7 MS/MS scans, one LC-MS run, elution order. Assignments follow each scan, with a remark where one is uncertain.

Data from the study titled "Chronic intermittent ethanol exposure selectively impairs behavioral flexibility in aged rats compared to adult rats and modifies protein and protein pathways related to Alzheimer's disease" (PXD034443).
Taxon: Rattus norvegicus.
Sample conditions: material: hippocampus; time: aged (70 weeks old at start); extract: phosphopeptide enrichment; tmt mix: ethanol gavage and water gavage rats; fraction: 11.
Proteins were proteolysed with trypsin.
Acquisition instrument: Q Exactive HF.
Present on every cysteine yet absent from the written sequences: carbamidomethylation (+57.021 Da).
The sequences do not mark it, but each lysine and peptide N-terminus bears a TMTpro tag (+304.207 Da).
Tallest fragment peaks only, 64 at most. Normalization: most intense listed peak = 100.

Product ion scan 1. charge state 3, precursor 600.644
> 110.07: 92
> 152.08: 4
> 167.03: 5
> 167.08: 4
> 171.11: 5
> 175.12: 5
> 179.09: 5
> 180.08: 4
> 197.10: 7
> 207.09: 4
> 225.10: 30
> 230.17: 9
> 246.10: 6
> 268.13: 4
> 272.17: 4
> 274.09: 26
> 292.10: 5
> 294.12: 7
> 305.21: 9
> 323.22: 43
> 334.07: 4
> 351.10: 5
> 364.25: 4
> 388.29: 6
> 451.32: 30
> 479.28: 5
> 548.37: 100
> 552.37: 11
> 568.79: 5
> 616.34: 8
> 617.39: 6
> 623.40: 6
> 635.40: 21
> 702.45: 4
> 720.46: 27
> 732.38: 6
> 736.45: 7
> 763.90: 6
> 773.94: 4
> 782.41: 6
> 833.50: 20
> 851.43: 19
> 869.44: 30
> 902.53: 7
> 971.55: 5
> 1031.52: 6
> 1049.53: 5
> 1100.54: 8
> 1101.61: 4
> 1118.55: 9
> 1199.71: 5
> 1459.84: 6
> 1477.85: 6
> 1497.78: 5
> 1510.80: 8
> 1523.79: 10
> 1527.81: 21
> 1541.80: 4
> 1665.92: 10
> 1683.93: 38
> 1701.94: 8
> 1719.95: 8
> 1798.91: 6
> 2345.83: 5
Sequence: HSSPSS[+79.9663]PTSPK
Posterior probability: 85%
Alternatives: HSSPS[+79.9663]SPTSPK (10%)
Too few site-determining ions to place the modification firmly.
Molecular formula: C62[13C]14H125N16[15N]4O27P
Backbone bonds with an ion: 6 of 10
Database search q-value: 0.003
Observed mass: 1798.910 Da
Identified fragments for the leading candidate: [(548.37, "y2"), (110.07, "imm(H)"), (869.44, "b6-H3PO4"), (451.32, "y1"), (635.40, "y3"), (833.50, "y5"), (305.21, "whole tag"), (616.34, "b3"), (902.53, "y6-H3PO4"), (736.45, "y4"), (617.39, "y3-H2O"), (782.41, "b5-H2O")]

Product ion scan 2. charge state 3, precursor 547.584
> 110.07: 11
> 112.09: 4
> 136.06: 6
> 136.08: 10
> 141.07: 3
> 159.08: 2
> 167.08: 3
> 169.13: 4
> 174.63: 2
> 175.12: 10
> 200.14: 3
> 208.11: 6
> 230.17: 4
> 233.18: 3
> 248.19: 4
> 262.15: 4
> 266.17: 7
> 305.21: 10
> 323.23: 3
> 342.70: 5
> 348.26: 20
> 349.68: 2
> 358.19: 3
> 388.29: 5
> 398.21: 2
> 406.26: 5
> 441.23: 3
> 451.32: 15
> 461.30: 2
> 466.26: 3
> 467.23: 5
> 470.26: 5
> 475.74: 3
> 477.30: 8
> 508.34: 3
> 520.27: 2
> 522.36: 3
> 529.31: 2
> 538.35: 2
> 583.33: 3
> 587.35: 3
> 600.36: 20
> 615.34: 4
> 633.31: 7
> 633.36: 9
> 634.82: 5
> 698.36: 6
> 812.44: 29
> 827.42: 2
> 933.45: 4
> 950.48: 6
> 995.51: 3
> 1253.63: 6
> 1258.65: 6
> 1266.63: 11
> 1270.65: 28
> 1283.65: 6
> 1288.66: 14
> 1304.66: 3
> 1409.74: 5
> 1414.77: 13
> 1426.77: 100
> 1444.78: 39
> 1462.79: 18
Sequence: TASS[+79.9663]PDS[+79.9663]LRSR
Posterior probability: 75%
Alternatives: TAS[+79.9663]SPDS[+79.9663]LRSR (25%)
Too few site-determining ions to place the modification firmly.
Observed mass: 1639.730 Da
Identified fragments for the leading candidate: [(812.44, "y7-H3PO4"), (600.36, "y5-H3PO4"), (305.21, "whole tag"), (175.12, "y1"), (633.36, "b4-H3PO4"), (477.30, "b2"), (266.17, "y4^2+"), (406.26, "b1"), (262.15, "y2"), (112.09, "imm(R-NH3)"), (358.19, "y6-H3PO4^2+")]

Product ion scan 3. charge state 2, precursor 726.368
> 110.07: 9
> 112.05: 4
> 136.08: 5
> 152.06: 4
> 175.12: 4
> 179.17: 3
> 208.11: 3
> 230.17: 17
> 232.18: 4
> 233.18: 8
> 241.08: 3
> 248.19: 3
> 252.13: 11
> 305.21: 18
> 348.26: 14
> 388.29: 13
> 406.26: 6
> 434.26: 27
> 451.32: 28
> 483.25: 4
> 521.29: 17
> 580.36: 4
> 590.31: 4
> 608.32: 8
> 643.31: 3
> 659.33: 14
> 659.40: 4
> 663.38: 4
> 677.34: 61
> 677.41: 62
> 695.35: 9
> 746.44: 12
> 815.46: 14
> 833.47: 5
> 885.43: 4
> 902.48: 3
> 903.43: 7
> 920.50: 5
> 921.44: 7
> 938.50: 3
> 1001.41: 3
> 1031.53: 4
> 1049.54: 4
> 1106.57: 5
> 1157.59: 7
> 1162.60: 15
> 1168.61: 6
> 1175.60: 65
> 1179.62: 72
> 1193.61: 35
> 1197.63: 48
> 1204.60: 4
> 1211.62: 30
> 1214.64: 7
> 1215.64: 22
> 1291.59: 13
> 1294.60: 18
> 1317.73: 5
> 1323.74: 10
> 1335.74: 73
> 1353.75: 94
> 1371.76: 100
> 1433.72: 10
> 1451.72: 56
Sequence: ESSS[+79.9663]PEK
Posterior probability: 99%
Alternatives: nothing close
Molecular formula: C46[13C]14H101N10[15N]4O24P
Backbone bonds with an ion: 6 of 6
Observed mass: 1450.721 Da
Identified fragments: [(677.41, "y3"), (677.34, "b4-H3PO4"), (1451.72, "prec"), (451.32, "y1"), (434.26, "b1"), (305.21, "whole tag"), (521.29, "b2"), (746.44, "y4-H3PO4"), (608.32, "b3"), (903.43, "b6-H3PO4"), (406.26, "a1"), (833.47, "y5-H3PO4"), (920.50, "y6-H3PO4"), (659.40, "y3-H2O"), (590.31, "b3-H2O"), (580.36, "y2"), (1001.41, "b6")]

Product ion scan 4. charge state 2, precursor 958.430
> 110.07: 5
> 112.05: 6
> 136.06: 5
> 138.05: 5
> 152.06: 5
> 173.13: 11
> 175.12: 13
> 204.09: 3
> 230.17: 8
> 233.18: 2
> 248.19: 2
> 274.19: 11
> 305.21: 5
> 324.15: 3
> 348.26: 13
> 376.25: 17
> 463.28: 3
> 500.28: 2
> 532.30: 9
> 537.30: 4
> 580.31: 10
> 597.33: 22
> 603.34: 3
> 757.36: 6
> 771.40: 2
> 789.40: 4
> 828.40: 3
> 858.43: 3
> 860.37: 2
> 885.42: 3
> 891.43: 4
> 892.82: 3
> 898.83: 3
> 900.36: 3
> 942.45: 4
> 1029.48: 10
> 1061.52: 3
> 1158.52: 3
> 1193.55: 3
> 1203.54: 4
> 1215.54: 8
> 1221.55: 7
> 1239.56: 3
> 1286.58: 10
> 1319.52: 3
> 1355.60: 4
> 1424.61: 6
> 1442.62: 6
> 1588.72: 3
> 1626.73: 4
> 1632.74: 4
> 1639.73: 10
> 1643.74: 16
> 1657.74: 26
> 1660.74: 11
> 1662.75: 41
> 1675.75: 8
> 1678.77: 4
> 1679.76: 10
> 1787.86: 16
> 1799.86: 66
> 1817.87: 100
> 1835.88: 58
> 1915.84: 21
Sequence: ASS[+79.9663]AGESNACPPEVR
Posterior probability: 99%
Alternatives: nothing close
Molecular formula: C68[13C]7H124N21[15N]2O31PS
Backbone bonds with an ion: 13 of 14
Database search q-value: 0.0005
Observed mass: 1914.845 Da
Identified fragments: [(597.33, "y5"), (1915.84, "prec"), (376.25, "b1"), (348.26, "a1"), (175.12, "y1"), (274.19, "y2"), (580.31, "y5-NH3"), (1286.58, "y12"), (1029.48, "y9"), (532.30, "b3-H3PO4"), (1215.54, "y11"), (1221.55, "b10-H3PO4"), (757.36, "y6"), (1442.62, "y14-H3PO4"), (305.21, "whole tag"), (942.45, "y8"), (789.40, "b6-H3PO4"), (1355.60, "y13-H3PO4"), (603.34, "b4-H3PO4"), (463.28, "b2"), (828.40, "y7"), (1158.52, "y10"), (1319.52, "b10"), (1061.52, "b9-H3PO4"), (324.15, "int(PPE)"), (500.28, "y4")]

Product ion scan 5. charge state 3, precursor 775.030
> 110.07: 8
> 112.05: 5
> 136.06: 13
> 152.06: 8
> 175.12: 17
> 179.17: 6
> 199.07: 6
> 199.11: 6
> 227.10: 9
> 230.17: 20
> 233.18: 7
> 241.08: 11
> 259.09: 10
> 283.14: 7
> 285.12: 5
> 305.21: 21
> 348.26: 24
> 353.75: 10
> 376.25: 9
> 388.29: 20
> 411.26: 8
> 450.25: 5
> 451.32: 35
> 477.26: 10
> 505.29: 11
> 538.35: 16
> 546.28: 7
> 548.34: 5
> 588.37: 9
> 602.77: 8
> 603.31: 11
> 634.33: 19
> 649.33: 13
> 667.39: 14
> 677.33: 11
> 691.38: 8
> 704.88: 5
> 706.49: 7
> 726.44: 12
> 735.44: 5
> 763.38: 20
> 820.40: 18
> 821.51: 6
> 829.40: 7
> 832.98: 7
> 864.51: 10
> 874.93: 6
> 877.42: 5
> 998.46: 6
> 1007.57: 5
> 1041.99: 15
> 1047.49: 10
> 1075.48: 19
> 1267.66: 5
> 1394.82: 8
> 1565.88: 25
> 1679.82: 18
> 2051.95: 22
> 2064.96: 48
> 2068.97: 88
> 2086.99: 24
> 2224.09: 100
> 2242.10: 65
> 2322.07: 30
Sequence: GDS[+79.9663]GPEEEMADDKVR
Posterior probability: 99%
Alternatives: nothing close
Molecular formula: C80[13C]14H154N21[15N]4O38PS
Backbone bonds with an ion: 8 of 14
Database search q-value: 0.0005
Observed mass: 2322.068 Da
Identified fragments: [(305.21, "whole tag"), (763.38, "y10^2+"), (634.33, "y8^2+"), (1679.82, "y12"), (175.12, "y1"), (603.31, "b4-H3PO4"), (477.26, "b2"), (353.75, "y3^2+"), (411.26, "y4^2+"), (706.49, "y3"), (546.28, "b3-H3PO4"), (829.40, "b6-H3PO4"), (874.93, "y13-H3PO4^2+"), (821.51, "y4"), (1007.57, "y6"), (1267.66, "y8")]

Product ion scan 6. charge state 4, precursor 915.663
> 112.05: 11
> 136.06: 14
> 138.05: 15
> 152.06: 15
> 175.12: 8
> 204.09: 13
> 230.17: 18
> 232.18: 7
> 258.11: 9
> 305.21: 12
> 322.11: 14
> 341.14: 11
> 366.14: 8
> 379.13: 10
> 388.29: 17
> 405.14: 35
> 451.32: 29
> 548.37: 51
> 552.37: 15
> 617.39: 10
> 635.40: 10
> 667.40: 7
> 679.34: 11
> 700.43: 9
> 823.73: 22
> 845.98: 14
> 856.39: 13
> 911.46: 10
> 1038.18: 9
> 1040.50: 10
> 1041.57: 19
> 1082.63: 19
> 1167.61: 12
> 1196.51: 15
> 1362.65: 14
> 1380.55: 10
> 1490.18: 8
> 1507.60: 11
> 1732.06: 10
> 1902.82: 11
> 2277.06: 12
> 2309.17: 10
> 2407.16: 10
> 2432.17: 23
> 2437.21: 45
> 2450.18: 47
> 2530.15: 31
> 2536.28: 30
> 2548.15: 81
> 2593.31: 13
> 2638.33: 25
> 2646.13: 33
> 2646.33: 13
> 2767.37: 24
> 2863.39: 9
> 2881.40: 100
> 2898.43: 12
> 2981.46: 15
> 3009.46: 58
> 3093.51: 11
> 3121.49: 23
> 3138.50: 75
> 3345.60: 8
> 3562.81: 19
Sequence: SEEKPETVEEEDRAAEVTEDQETS[+79.9663]M[+15.9949]S
Posterior probability: 50%
Alternatives: nothing close
Observed mass: 3658.623 Da
Identified fragments: [(2638.33, "b18"), (2767.37, "b19"), (3121.49, "b22-H2O"), (1082.63, "b4"), (322.11, "y3-H3PO4"), (305.21, "whole tag"), (2309.17, "b15")]

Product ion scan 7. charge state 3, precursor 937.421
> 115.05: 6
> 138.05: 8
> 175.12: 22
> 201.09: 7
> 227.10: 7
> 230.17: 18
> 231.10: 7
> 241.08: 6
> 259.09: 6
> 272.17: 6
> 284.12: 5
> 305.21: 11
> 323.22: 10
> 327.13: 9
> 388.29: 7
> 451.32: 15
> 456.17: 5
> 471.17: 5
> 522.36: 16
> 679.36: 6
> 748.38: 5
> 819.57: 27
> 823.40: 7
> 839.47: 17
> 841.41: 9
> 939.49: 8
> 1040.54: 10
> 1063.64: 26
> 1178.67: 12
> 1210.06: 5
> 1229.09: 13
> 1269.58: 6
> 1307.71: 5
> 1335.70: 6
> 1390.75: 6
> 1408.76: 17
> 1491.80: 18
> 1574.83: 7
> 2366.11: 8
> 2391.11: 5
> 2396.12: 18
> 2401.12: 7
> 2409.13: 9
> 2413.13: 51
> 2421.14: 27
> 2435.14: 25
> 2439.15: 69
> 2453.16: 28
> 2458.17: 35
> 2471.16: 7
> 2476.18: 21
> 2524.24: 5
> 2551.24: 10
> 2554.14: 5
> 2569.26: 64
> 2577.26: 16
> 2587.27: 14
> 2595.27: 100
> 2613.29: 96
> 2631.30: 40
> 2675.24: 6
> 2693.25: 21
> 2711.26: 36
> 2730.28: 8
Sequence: GSTES[+79.9663]CNTT[+79.9663]TEDEDLKVR
Posterior probability: 65%
Alternatives: GSTES[+79.9663]CNTTT[+79.9663]EDEDLKVR (10%); GSTES[+79.9663]CNT[+79.9663]TTEDEDLKVR (5%)
Too few site-determining ions to place the modification firmly.
Observed mass: 2809.241 Da
Identified fragments for the leading candidate: [(819.57, "y4"), (1063.64, "y6"), (175.12, "y1"), (1491.80, "y10-H3PO4"), (1408.76, "y9"), (1178.67, "y7"), (305.21, "whole tag"), (1390.75, "y9-H2O"), (1269.58, "b17-H3PO4^2+"), (679.36, "b4"), (1307.71, "y8"), (748.38, "b5-H3PO4")]